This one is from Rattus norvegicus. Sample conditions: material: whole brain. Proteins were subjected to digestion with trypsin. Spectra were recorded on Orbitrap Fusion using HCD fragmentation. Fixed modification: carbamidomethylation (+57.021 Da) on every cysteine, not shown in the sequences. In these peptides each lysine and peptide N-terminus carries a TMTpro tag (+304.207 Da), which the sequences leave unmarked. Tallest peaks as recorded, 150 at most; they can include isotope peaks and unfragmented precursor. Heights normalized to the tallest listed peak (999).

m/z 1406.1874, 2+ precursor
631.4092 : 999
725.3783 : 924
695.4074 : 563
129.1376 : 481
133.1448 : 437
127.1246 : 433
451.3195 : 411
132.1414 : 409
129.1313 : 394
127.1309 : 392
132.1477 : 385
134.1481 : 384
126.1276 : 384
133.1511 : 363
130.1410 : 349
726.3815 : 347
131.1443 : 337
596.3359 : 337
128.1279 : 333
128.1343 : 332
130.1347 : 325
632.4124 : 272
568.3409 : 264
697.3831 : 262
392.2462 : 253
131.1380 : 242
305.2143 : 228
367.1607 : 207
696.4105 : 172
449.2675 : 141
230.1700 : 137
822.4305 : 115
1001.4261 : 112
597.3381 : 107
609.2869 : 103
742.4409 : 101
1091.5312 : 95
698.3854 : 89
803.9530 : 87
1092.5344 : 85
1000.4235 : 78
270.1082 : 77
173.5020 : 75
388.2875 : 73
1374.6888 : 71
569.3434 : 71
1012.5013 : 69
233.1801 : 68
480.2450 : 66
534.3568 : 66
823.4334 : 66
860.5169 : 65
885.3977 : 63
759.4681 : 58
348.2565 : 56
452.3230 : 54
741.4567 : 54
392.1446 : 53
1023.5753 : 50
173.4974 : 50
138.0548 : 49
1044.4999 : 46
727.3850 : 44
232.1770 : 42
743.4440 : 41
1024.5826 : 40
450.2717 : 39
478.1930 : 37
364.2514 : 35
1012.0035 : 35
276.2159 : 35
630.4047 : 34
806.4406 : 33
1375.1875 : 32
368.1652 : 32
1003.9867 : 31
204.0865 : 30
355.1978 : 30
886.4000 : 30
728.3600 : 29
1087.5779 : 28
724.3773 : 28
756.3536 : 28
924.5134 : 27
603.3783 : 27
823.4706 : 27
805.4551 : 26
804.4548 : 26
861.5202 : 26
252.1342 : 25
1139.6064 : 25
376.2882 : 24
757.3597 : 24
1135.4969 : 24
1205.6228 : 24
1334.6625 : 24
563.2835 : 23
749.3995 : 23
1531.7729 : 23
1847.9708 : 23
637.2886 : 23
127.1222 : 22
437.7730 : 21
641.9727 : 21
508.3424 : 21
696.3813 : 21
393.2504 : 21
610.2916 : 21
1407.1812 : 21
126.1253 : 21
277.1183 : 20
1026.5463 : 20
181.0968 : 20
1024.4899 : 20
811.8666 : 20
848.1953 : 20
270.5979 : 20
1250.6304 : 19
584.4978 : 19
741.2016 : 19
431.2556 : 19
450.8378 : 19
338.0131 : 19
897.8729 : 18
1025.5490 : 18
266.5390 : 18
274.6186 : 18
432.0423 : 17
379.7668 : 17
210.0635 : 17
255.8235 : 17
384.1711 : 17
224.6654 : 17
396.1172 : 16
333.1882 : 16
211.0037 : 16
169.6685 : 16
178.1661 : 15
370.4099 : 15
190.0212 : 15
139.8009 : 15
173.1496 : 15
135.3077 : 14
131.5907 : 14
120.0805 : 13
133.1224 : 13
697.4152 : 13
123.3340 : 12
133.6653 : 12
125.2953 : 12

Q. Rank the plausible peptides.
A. {"SGFEPPGDIEFEDYTQPM(ox)K": "almost certain"}

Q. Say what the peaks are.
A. 631.4092 is y3-64, 725.3783 is b4, 695.4074 is y3, 129.1376 is reporter, 133.1448 is reporter, 127.1246 is reporter, 451.3195 is y1, 132.1414 is reporter, 129.1313 is reporter, 127.1309 is reporter, 132.1477 is reporter, 134.1481 is reporter, 126.1276 is reporter, 133.1511 is reporter, 130.1410 is reporter, 726.3815 is b4 M+1, 131.1443 is reporter, 596.3359 is b3, 128.1279 is reporter, 128.1343 is reporter, 130.1347 is reporter, 632.4124 is y3-64 M+1, 568.3409 is a3, 697.3831 is a4, 392.2462 is b1, 131.1380 is reporter, 305.2143 is tag ion, 367.1607 is int(PPGD), 696.4105 is y3 M+1, 449.2675 is b2, 822.4305 is b5, 597.3381 is b3 M+1, 609.2869 is int(PPGDIE), 1091.5312 is b8, 698.3854 is a4 M+1, 1092.5344 is b8 M+1, 270.1082 is int(PGD), 569.3434 is a3 M+1, 480.2450 is int(PPGDI), 534.3568 is y2-64, 823.4334 is b5 M+1, 860.5169 is y5-64, 759.4681 is y4-64, 452.3230 is y1 M+1, 392.1446 is int(FED), 1023.5753 is y6-64, 727.3850 is b4 M+2, 1024.5826 is y6-64 M+1, 450.2717 is b2 M+1, 364.2514 is a1, 806.4406 is y4-17, 368.1652 is int(PPGD) M+1, 1087.5779 is y6, 924.5134 is y5, 823.4706 is y4, 805.4551 is y4-18, 861.5202 is y5-64 M+1, 252.1342 is int(PPG), 127.1222 is reporter, 393.2504 is b1 M+1, 610.2916 is int(PPGDIE) M+1, 126.1253 is reporter, 277.1183 is int(FE), 431.2556 is b2-18, 120.0805 is immonium F, 697.4152 is y3 M+2

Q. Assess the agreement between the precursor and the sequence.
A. The error is -0.1 ppm relative to the theoretical m/z of 1406.1876.

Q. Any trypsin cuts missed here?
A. None were missed.

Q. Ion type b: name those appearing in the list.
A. b1, b2, b3, b4, b5 and b8.

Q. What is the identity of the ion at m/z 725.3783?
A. The annotation at m/z 725.3783 is b4, which stands for the first 4 residues (SGFE), charge 1+.